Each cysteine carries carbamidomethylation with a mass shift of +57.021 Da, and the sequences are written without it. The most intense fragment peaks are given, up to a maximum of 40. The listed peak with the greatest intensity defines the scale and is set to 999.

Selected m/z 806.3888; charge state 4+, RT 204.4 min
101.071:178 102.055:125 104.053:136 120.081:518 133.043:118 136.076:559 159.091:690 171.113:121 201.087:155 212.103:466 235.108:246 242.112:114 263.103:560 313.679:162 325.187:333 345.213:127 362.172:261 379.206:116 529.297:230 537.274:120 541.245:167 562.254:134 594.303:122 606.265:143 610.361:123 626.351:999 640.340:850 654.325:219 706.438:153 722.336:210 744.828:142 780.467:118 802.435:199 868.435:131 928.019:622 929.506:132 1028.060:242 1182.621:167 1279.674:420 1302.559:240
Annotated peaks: 529.297 = y5, 626.351 = y6 +P, 313.679 = y6²⁺, 1182.621 = y11, 1279.674 = y12 +P, 640.340 = y12²⁺, 802.435 = y15²⁺ +PNL, 379.206 = b4, 537.274 = b6 +SA, 594.303 = b7 +G, 1302.559 = b13, 744.828 = b14²⁺ +W, 171.113 = int(AV), 212.103 = int(PN), 235.108 = int(FD-CO), 263.103 = int(FD), 325.187 = int(PNL), 541.245 = int(PPSMQ), 654.325 = int(PPSMQL), 101.071 = imm(Q), 104.053 = imm(M), 120.081 = imm(F), 133.043 = imm(C(cam)), 159.091 = imm(W)
Candidates, best first:
- HAAVSAGQFDSCAWMPNLPPSMQLPPPTSK	fairly high, 90%
PTMs: only the fixed ones | Precursor error: +5.1 ppm | Protein: Polyunsaturated fatty acid lipoxygenase ALOX15B (ALOX15B, O15296) | Organism: Homo sapiens | Neutral mass: 3221.526 Da | Residues the ladder does not order: H1-V4, S5-A6, Q8-A13, P16-L18, P20-L24, P26-K30

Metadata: The sample comes from Homo sapiens. Sample details: material: breast tumour tissue (FFPE) spiked with super-SILAC mix. Protease used: trypsin. Fragmentation | HCD.